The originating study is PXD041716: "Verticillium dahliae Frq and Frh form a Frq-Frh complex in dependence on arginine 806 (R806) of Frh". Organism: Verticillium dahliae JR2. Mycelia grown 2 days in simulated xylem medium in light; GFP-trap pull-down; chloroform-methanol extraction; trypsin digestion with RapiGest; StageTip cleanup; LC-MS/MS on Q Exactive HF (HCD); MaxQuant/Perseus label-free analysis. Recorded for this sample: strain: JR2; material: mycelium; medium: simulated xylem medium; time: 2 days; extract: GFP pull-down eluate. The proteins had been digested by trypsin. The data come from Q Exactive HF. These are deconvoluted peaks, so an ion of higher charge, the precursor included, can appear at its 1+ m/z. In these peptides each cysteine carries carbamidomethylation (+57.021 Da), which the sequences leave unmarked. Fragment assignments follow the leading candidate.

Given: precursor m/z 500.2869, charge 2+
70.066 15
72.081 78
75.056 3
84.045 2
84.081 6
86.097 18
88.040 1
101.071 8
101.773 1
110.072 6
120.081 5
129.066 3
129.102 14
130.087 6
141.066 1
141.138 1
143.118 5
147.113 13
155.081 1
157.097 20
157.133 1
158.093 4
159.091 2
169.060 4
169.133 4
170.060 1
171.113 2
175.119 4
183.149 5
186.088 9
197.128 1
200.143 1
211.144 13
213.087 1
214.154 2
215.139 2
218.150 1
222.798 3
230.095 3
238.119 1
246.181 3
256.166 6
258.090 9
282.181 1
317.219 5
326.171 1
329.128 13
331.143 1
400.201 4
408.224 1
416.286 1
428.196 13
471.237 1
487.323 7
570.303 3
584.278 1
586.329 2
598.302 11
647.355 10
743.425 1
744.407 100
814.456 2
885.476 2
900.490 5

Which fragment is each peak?
imm P = 70.066, imm V = 72.081, imm K-NH3 = 84.081, a2 = 129.102, y1-NH3 = 130.087, int AV-CO = 143.118, y1 = 147.113, b2 = 157.097, int VP-CO = 169.133, int AV = 171.113, int VP = 197.128, int PC-CO = 230.095, y2 = 246.181, b3 = 256.166, int PC = 258.090, y3 = 317.219, int PCA = 329.128, int CAV = 331.143, y4 = 416.286, int VPCA = 428.196, y5 = 487.323, int PCAVAV = 598.302, y6 = 647.355, y7 = 744.407, y9 = 900.490

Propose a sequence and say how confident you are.
VGVPCAVAVK 99%